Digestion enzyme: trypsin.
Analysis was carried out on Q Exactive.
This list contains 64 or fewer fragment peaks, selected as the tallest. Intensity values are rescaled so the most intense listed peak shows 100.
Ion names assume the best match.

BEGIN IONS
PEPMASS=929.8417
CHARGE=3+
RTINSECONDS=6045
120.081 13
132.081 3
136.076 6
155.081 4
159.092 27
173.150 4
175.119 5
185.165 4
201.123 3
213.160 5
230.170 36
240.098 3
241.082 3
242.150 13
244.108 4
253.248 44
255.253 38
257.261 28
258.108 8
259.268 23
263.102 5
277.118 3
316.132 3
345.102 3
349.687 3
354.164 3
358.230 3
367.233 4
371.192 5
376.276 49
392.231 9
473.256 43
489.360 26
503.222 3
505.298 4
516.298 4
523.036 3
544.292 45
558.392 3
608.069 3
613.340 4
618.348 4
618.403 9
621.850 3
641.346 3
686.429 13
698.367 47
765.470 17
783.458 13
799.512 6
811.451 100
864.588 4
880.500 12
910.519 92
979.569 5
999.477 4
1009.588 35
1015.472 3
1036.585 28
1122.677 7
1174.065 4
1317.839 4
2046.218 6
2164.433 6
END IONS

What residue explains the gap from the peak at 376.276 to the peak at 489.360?
Peak-to-peak difference 113.084; matches leucine or isoleucine (L/I), residue mass 113.084.

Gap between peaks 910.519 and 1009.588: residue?
The difference is 99.069, which corresponds to valine (V), residue mass 99.068.

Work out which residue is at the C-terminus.
K, that is, lysine.

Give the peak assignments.
- imm. F, 120.081
- internal-PG, 155.081
- imm. W, 159.092
- internal-IV-CO, 185.165
- internal-IV, 213.160
- tag ion, 230.170
- internal-QE-H2O, 240.098
- internal-LQ, 242.150
- internal-WG, 244.108
- internal-QE, 258.108
- internal-DF, 263.102
- internal-FE, 277.118
- internal-EW, 316.132
- b1, 358.230
- internal-PGIV, 367.233
- internal-LQE, 371.192
- y1, 376.276
- b2, 473.256
- y2, 489.360
- a3, 516.298
- b3, 544.292
- y3, 618.403
- b4, 641.346
- b5, 698.367
- y4, 765.470
- a6, 783.458
- b6, 811.451
- y5, 880.500
- b7, 910.519
- y6, 979.569
- b8, 1009.588
- y7, 1036.585
- b9, 1122.677

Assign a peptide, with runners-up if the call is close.
[+229.1629]-QDAPGIVVLQEWWGVDFEIK[+229.1629], probability 0.99

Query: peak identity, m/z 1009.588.
m/z 1009.588 is labelled b8, which refers to the first 8 residues (QDAPGIVV), charge 1+.